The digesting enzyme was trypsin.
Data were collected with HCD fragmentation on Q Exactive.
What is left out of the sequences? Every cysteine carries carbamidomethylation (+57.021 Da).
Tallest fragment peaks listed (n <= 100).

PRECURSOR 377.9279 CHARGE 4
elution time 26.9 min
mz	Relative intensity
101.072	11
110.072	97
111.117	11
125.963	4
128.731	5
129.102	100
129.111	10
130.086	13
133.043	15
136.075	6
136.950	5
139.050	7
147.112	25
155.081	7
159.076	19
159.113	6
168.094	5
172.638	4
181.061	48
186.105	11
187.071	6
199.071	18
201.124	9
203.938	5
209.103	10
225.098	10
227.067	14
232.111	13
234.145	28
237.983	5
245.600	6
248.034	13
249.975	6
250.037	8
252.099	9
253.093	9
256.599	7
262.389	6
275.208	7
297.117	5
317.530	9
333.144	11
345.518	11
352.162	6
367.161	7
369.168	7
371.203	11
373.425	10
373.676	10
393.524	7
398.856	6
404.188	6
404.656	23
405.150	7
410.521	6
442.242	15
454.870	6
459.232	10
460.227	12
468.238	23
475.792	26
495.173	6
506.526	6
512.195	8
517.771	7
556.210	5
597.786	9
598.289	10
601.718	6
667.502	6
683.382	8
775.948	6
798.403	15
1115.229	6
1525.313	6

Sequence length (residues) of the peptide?
Length: 13 residues.

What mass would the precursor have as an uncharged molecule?
(m/z − 1.00728) × 4 = 1507.682 Da.

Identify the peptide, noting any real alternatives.
QDACVHDLQAHSK
Match confidence: 0.99

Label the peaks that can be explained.
101.072  a(1)+
110.072  imm(H)
129.102  y(1)-H2O+
130.086  y(1)-NH3+
133.043  imm(C(cam))
147.112  y(1)+
159.076  int. DA-CO
186.105  y(3)++
187.071  int. DA
209.103  int. AH
225.098  int. HS
227.067  b(2)-NH3+
234.145  y(2)+
253.093  int. HD
297.117  b(3)-H2O+
345.518  y(9)+++
352.162  int. VHD
371.203  y(3)+
373.425  p-H2O++++
373.676  p-NH3++++
398.856  y(10)+++
404.656  b(7)-H2O++
405.150  b(7)-NH3++
442.242  y(4)+
454.870  b(12)+++
459.232  y(8)-H2O++
468.238  y(8)++
512.195  int. CVHD
517.771  y(9)++
556.210  b(5)-H2O+
597.786  y(10)++
598.289  y(10)++ 13C
683.382  y(6)+
798.403  y(7)+

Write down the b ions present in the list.
b12.

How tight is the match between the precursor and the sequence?
The m/z should be 377.9282 in theory, so the error is -0.8 ppm.

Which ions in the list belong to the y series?
y1, y2, y3, y4, y6, y7, y8, y9 and y10.